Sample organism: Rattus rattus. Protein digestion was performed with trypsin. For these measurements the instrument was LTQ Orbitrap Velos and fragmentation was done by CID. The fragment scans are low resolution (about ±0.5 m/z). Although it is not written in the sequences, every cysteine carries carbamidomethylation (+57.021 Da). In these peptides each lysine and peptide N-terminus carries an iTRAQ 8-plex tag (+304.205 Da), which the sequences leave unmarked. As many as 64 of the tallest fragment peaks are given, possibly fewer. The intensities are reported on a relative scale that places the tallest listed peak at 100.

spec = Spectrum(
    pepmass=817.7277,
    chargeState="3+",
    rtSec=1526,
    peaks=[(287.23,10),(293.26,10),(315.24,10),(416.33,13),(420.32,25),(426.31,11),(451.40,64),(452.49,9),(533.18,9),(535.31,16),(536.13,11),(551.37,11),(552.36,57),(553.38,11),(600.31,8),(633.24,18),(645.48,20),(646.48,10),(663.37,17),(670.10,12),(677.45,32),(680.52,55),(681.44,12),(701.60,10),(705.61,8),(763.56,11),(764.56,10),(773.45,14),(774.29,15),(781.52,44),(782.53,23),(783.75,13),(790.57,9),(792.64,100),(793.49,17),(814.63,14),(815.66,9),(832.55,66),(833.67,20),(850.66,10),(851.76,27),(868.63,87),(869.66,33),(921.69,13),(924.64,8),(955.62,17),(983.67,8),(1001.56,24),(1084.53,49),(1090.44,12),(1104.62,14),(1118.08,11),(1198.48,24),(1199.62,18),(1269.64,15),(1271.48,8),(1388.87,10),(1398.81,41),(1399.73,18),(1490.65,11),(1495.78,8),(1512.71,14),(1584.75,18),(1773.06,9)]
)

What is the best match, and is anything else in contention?
DEQDYENAENASTQTK
ID confidence: 99%

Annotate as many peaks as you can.
792.64: b_11^2, 868.63: y_5, 451.40: y_1, 552.36: y_2, 680.52: y_3, 1084.53: b_6, 781.52: y_4, 1398.81: b_9, 869.66: y_5 M+1, 677.45: b_3, 420.32: b_1, 1198.48: b_7, 782.53: y_4 M+1, 1399.73: b_9 M+1, 1199.62: b_7 M+1, 955.62: b_5, 1269.64: b_8, 1512.71: b_10, 921.69: y_6-H2O, 681.44: y_3 M+1, 763.56: y_4-H2O, 553.38: y_2 M+1, 850.66: y_5-H2O, 452.49: y_1 M+1

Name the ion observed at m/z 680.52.
The signal at m/z 680.52 corresponds to y_3, namely the last 3 residues (QTK), charge 1+.

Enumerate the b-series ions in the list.
b1, b3, b5, b6, b7, b8, b9, b10 and b11.

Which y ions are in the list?
y1, y2, y3, y4 and y5.